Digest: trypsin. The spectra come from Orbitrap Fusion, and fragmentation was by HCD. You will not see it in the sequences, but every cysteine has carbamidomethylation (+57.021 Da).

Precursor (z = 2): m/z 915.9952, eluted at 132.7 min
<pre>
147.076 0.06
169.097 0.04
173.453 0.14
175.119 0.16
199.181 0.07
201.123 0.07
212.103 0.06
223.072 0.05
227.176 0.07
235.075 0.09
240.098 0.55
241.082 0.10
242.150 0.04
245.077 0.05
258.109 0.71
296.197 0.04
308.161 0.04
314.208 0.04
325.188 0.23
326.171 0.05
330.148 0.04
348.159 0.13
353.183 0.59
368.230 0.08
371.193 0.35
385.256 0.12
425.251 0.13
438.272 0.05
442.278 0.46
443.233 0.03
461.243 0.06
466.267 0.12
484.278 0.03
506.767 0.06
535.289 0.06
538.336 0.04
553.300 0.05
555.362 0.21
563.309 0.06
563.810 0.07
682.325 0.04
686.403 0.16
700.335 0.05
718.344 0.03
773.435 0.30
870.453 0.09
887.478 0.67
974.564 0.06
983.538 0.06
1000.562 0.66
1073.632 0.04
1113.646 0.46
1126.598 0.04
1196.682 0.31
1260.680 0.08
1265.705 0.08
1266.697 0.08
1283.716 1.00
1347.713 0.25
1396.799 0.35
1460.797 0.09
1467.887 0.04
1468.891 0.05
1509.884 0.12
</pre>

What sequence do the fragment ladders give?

The neutral mass calculated from the precursor m/z 915.9952 and charge 2+ is 1829.976 Da.

y series | from C-terminus | start H2O + H+ (19.018):
y1 175.119: +156.101 = R
y3 385.256: +210.137 = maybe L/I + P; order not shown
y4 442.278: +57.022 = G
y5 555.362: +113.084 = L/I
y6 686.403: +131.041 = M
y7 773.435: +87.032 = S
y8 887.478: +114.043 = N
y9 1000.562: +113.084 = L/I
y10 1113.646: +113.084 = L/I
y11 1260.680: +147.034 = M(+15.99)
y12 1347.713: +87.033 = S
y13 1460.797: +113.084 = L/I
Subtracting the last y ion from MH+: 370.19 = a stretch of undetermined residues

b series, N-terminal end first, starting from the mass of a proton (1.007):
b2 258.109: +257.102 = maybe A + W, or C(+57.02) + P, or E + Q; order not shown
b3 371.193: +113.084 = L/I
b4 484.278: +113.085 = L/I
b6 718.344: +234.066 = maybe M(+15.99) + S; order not shown

So far the sequence reads <257.102>LLSM[Oxidation]LLNSMLG<210.137>R, with masses in place of the unread parts. Each L may be isoleucine.

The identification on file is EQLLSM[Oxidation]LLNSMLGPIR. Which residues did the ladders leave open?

The gap of 257.102 is EQ, calculated 257.101.
The gap of 210.137 is PI, calculated 210.137.
The peptide's calculated mass is 1829.974 Da.

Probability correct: 99%
Peak assignments: y1 = 175.119, LL-CO internal = 199.181, LS internal = 201.123, LL internal = 227.176, SM[Oxidation] internal = 235.075, b2-H2O = 240.098, b2-NH3 = 241.082, QL internal = 242.150, b2 = 258.109, LLS-H2O internal = 296.197, LLS internal = 314.208, LSM[Oxidation]-H2O internal = 330.148, LSM[Oxidation] internal = 348.159, b3-H2O = 353.183, y3-NH3 = 368.230, b3 = 371.193, y3 = 385.256, y4-NH3 = 425.251, y4 = 442.278, LLSM[Oxidation] internal = 461.243, b4-H2O = 466.267, b4 = 484.278, y5-NH3 = 538.336, b5-H2O = 553.300, y5 = 555.362, y6 = 686.403, b6-H2O = 700.335, b6 = 718.344, y7 = 773.435, y8-NH3 = 870.453, y8 = 887.478, y9-NH3 = 983.538, y9 = 1000.562, y10 = 1113.646, y11-CH4SO = 1196.682, y11 = 1260.680, y12-CH4SO = 1283.716, y12 = 1347.713, y13-CH4SO = 1396.799, y13 = 1460.797, y14-CH4SO = 1509.884